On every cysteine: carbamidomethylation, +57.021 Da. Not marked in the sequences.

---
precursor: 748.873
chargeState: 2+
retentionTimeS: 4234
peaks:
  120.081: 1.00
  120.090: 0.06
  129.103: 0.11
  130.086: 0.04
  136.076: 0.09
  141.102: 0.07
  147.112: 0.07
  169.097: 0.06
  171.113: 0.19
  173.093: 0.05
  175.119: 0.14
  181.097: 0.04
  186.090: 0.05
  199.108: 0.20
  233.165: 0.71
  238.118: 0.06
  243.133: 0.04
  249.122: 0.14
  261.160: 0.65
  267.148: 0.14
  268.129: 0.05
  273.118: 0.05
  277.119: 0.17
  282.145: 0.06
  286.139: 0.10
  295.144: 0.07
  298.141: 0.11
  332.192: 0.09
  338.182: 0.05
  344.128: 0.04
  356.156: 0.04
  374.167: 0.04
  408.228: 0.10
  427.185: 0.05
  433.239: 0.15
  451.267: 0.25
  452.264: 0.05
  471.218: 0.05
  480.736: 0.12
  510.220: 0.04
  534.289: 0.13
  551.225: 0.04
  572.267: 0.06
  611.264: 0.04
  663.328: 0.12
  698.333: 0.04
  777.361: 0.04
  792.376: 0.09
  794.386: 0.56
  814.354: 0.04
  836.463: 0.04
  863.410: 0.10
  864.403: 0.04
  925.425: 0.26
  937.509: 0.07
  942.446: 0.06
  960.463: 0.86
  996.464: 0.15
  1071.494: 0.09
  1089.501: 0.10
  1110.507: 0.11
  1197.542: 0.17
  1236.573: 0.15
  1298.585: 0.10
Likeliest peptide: LFFEPAEETTGGAK (highly likely, 90%)
Mods: none
Chemical formula: C68H101N15O23
Calculated monoisotopic mass: 1495.7195 Da
Bond coverage: 10 of 13
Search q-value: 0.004
Precursor neutral mass: 1495.731 Da
Residues whose order the peaks leave open: L1-F2, G11-A13
Marked peaks: 120.081 [imm F], 960.463 [y10], 233.165 [a2], 261.160 [b2], 277.119 [FE internal], 1236.573 [y12], 433.239 [y5], 249.122 [FE-CO internal], 267.148 [FF-CO internal], 534.289 [y6], 480.736 [y10++], 663.328 [y7], 298.141 [EPA internal], 129.103 [y1-H2O], 1089.501 [y11], 408.228 [b3], 863.410 [y9], 332.192 [y4], 792.376 [y8], 1071.494 [y11-H2O], 295.144 [FF internal], 147.112 [y1], 141.102 [PA-CO internal], 942.446 [y10-H2O], 169.097 [PA internal], 427.185 [EPAE internal], 130.086 [y1-NH3]

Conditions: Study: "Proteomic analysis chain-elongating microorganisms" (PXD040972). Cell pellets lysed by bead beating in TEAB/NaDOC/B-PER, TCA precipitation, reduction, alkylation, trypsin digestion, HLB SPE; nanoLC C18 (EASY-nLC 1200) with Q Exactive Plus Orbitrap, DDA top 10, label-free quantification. Experimental condition: organism: Clostridium kluyveri-dominated enrichment culture; material: cell pellet; medium: mineral medium. Cleaved with trypsin. The fragments were produced by HCD.